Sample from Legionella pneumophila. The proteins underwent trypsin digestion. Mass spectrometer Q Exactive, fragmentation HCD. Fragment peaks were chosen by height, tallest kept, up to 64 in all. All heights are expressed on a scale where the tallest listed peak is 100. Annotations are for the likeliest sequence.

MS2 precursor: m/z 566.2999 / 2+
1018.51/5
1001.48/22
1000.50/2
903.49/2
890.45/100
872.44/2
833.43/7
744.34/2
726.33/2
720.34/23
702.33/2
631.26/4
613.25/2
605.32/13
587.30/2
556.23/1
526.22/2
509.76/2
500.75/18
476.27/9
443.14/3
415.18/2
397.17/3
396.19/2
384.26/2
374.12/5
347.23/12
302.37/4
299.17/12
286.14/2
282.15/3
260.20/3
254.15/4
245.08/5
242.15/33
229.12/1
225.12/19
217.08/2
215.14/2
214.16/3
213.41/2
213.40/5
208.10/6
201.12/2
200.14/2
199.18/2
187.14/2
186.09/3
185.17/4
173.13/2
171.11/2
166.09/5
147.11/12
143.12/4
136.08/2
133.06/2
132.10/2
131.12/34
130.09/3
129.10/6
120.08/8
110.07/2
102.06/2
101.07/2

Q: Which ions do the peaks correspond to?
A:
147.11 → y1
260.20 → y2
347.23 → y3
476.27 → y4
605.32 → y5
720.34 → y6
833.43 → y7
890.45 → y8
1018.51 → y9
509.76 → y9++
242.15 → b2
299.17 → b3
129.10 → y1-H2O
130.09 → y1-NH3
587.30 → y5-H2O
702.33 → y6-H2O
872.44 → y8-H2O
1000.50 → y9-H2O
1001.48 → y9-NH3
500.75 → y9-H2O++
225.12 → b2-NH3
282.15 → b3-NH3
214.16 → a2
143.12 → internal GI-CO
171.11 → internal GI
173.13 → internal SI-CO
186.09 → internal QG
201.12 → internal SI
217.08 → internal ES
229.12 → internal ID
245.08 → internal DE
286.14 → internal GID
374.12 → internal DEE
415.18 → internal GIDE
101.07 → immonium Q
102.06 → immonium E

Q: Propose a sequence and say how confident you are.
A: IQGIDEESIK 0.99

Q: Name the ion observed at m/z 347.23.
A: The peak at m/z 347.23 belongs to y3, i.e. the last 3 residues (SIK), charge 1+.